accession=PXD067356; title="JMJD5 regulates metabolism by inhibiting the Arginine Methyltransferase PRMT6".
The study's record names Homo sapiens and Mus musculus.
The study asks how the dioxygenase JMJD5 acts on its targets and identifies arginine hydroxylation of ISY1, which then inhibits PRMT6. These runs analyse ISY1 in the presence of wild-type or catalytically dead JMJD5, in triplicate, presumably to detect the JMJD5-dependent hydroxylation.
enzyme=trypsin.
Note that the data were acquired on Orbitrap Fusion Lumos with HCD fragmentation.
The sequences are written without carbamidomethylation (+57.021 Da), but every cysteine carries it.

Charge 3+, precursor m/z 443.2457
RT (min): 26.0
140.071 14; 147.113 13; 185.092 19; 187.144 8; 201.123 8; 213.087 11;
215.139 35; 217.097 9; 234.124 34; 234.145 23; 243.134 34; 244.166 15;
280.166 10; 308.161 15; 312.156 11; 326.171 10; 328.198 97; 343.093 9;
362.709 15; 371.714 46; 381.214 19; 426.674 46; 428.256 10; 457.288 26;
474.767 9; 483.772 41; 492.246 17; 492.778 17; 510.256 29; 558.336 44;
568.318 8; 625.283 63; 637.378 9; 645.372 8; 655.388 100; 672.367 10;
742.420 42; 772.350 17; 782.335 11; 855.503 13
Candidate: ETIELSPTGRPK
Confidence: 99%
Modified residues: none | Error: +0.7 ppm | Matched intensity: 63% | Backbone bonds with an ion: 8 of 11 | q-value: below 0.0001 | Protein: Lymphoid-specific helicase (HELLS, Q9NRZ9) | Protein positions: 498-509 | Organism: Homo sapiens | Precursor neutral mass: 1326.715 Da
Fragment assignments: 147.113 y1, 185.092 internal SP, 187.144 internal TI-28, 201.123 internal LS, 213.087 b2-18, 215.139 internal TI, 243.134 internal IE, 244.166 y2, 326.171 b3-18, 328.198 y6(2+), 362.709 y7-18(2+), 371.714 y7(2+), 428.256 y8(2+), 457.288 y4, 483.772 y9-18(2+), 492.778 y9(2+), 558.336 y5, 637.378 y6-18, 655.388 y6, 742.420 y7, 855.503 y8
Probable co-eluting peptide: NFDEFSK, 2+, precursor 443.70. Ions: 234.145 y2, 381.214 y3, 510.256 y4, 625.283 y5, 772.350 y6